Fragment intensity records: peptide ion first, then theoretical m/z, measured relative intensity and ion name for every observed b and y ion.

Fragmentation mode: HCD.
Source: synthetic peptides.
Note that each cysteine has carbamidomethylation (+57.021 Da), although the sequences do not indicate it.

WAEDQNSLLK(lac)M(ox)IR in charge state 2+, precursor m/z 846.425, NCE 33
1434.726/10 y11
1305.683/62 y10
1190.656/17 y9
1062.598/49 y8
948.555/39 y7
748.439/73 y5
635.354/100 y4
502.193/4 b4
474.781/2 y7^2+
288.203/3 y2
175.119/14 y1

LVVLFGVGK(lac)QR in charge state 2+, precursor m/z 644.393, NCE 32
1174.694/1 y10
1075.626/27 y9
985.608/1 b9
976.557/42 y8
863.473/70 y7
716.405/55 y6
659.383/17 y5
629.402/2 b6
560.315/36 y4
503.294/9 y3
425.312/5 b4
312.228/44 b3
303.178/23 y2
213.160/100 b2
175.119/52 y1

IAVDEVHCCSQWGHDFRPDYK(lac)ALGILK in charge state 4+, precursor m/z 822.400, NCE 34
1492.852/9 y12
1189.683/11 y10
1102.068/11 y18^2+
1058.503/7 y26^3+
1001.801/12 y24^3+
994.523/16 y16^2+
977.603/16 y8
901.483/40 y15^2+
872.973/20 y14^2+
746.930/38 y12^2+
614.424/9 y6
582.318/5 y14^3+
543.386/9 y5
430.302/21 y4
373.281/9 y3
284.197/11 b3
260.197/87 y2
187.144/6 y3^2+
185.128/83 b2
147.113/100 y1

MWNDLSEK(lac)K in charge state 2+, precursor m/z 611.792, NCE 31
1091.537/23 y8
905.457/100 y7
791.415/37 y6
676.388/30 y5
563.304/53 y4
547.197/11 b4
546.272/5 y8^2+
476.271/9 y3
453.232/2 y7^2+
432.170/7 b3
347.229/52 y2
318.127/53 b2
147.113/23 y1

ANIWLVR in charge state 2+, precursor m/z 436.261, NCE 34
800.478/4 y6
686.435/34 y5
573.351/100 y4
387.271/74 y3
299.171/3 b3
274.187/14 y2
186.087/62 b2
175.119/50 y1

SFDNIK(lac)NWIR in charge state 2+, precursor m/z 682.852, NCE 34
1190.584/6 b9
1130.595/46 y8
1015.568/24 y7
901.525/19 y6
788.441/100 y5
588.325/35 y4
577.262/3 b5
565.801/2 y8^2+
474.282/14 y3
464.178/6 b4
350.135/12 b3
288.203/12 y2
235.108/42 b2
175.119/50 y1

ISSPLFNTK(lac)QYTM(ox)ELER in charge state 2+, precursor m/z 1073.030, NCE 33
1760.852/9 y13
1647.768/46 y12
1500.700/76 y11
1386.657/55 y10
1285.609/55 y9
1085.493/97 y8
972.972/18 y15^2+
957.435/62 y7
929.456/25 y14^2+
921.453/18 b15^2+
794.371/64 y6
693.324/13 y5
546.288/42 y4
417.246/44 y3
385.208/48 b4
304.162/100 y2
288.155/7 b3
201.123/12 b2
175.119/95 y1

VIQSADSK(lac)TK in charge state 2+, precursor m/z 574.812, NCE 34
1049.547/6 y9
936.463/61 y8
808.405/100 y7
721.373/32 y6
650.336/31 y5
535.309/39 y4
468.735/3 y8^2+
448.277/12 y3
428.250/2 b4
404.706/1 y7^2+
361.190/2 y6^2+
341.218/9 b3
325.671/1 y5^2+
248.160/16 y2
213.160/28 b2
147.113/8 y1